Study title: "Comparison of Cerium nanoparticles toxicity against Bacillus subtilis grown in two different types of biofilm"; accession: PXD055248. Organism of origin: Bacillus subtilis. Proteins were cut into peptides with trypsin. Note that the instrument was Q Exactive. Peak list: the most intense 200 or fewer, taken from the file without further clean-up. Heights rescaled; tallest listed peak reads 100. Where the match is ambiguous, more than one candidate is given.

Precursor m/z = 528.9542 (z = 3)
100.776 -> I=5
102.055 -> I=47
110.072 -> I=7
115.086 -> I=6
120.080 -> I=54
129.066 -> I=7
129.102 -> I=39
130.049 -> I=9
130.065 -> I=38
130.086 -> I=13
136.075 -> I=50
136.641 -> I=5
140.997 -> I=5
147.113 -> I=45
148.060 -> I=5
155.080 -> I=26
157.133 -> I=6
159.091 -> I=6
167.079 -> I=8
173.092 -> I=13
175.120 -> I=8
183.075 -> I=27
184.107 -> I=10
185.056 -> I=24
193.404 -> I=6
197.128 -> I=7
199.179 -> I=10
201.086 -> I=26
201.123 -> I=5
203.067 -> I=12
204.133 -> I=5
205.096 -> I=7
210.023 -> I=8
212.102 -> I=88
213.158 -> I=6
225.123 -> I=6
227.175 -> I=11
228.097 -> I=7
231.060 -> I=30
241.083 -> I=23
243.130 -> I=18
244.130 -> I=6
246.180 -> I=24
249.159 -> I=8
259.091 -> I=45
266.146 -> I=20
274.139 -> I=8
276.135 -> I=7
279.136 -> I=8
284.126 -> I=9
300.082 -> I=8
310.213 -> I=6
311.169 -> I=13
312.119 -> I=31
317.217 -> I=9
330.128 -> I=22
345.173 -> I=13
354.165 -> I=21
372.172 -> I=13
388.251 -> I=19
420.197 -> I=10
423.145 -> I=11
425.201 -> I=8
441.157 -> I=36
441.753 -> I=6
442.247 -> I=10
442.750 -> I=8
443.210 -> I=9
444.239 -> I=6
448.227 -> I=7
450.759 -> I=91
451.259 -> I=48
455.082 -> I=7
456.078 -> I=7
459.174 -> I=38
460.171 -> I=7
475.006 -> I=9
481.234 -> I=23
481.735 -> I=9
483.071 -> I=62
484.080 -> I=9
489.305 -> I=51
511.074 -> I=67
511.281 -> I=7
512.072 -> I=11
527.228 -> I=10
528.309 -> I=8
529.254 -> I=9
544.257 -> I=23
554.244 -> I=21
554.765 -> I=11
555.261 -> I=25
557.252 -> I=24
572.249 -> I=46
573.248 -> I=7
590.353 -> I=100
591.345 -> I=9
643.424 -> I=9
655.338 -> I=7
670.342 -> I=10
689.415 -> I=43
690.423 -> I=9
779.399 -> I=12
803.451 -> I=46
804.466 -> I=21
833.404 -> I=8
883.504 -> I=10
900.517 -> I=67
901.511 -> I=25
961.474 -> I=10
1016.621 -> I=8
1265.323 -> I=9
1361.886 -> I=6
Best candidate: EAEELIPNVTTAAVK (firm, 99%)
Chemical formula: C69H117N17O25
Monoisotopic mass: 1583.8407 Da
Error: +0.1 ppm
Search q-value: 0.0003
Taxon: Bacillus subtilis
Residues the ladder does not order: E1-A2
Labelled peaks: 147.113 -> y1 | 246.180 -> y2 | 317.217 -> y3 | 388.251 -> y4 | 489.305 -> y5 | 590.353 -> y6 | 689.415 -> y7 | 803.451 -> y8 | 900.517 -> y9 | 450.759 -> y9^2 | 201.086 -> b2 | 330.128 -> b3 | 459.174 -> b4 | 572.249 -> b5 | 129.102 -> y1-H2O | 130.086 -> y1-NH3 | 883.504 -> y9-NH3 | 441.753 -> y9-H2O^2 | 442.247 -> y9-NH3^2 | 183.075 -> b2-H2O | 312.119 -> b3-H2O | 441.157 -> b4-H2O | 554.244 -> b5-H2O | 102.055 -> a1 | 173.092 -> a2 | 544.257 -> a5 | 184.107 -> internal PN-CO | 199.179 -> internal LI-CO | 201.123 -> internal VT | 212.102 -> internal PN | 225.123 -> internal EL-H2O | 227.175 -> internal LI | 241.083 -> internal EE-H2O | 243.130 -> internal EL | 244.130 -> internal TAA | 259.091 -> internal EE | 274.139 -> internal TTA | 311.169 -> internal PNV | 345.173 -> internal TTAA | 354.165 -> internal EEL-H2O | 372.172 -> internal EEL | 443.210 -> internal AEEL | 442.750 -> y9-NH3^2+i | 451.259 -> y9^2+i | 573.248 -> b5+i | 690.423 -> y7+i